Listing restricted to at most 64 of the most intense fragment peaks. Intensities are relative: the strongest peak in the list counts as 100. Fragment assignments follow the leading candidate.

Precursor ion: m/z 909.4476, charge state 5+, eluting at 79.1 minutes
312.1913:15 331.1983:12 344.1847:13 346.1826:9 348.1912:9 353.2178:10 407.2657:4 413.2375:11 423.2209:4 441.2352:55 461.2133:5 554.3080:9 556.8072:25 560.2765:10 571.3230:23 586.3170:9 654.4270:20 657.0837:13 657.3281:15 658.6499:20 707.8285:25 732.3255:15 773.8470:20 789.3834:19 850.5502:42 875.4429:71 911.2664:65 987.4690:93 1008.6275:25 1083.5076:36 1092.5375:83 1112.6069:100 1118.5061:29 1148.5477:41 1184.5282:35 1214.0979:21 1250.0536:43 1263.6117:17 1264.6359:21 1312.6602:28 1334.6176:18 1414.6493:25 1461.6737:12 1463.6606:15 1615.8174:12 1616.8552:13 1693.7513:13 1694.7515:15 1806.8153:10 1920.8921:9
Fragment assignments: 1414.6493 (y12) | 707.8285 (y12++) | 987.4690 (y17++) | 658.6499 (y17+++) | 1092.5375 (y19++ +PL) | 1312.6602 (y23++) | 875.4429 (y23+++) | 348.1912 (b3 +SLF) | 1148.5477 (b10) | 1334.6176 (b12 +GE) | 1463.6606 (b13 +E) | 732.3255 (b13++) | 1693.7513 (b15 +TE) | 1806.8153 (b16 +I) | 773.8470 (b14-H2O++) | 312.1913 (int(IPT)) | 344.1847 (int(TEI)) | 441.2352 (int(PTLE)) | 461.2133 (int(PPHE)) | 1694.7515 (b15 13C)
What it could be:
- SLFGEDEKELGEETEIIPTLEPLPPHEVPGHQSVFM[+15.9949]NEPR (confidence 0.90)
Molecular formula: C201H308N50O68S
Intensity explained: 47%
Protein's organism: Mus musculus
Precursor neutral mass: 4542.202 Da
Order not shown by the fragments: S1-F3, G4-L10, G11-E12, T14-E15, P18-E21, P22-L23, P24-V28, P29-R40

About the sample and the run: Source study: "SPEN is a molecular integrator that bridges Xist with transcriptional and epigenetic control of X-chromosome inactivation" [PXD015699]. Species: Mus musculus. Recorded for this sample: material: nuclear extract; extract: GFP-trap immunoprecipitate. Proteins were proteolysed with trypsin. Precursors were fragmented using HCD; instrument: Q Exactive HF-X.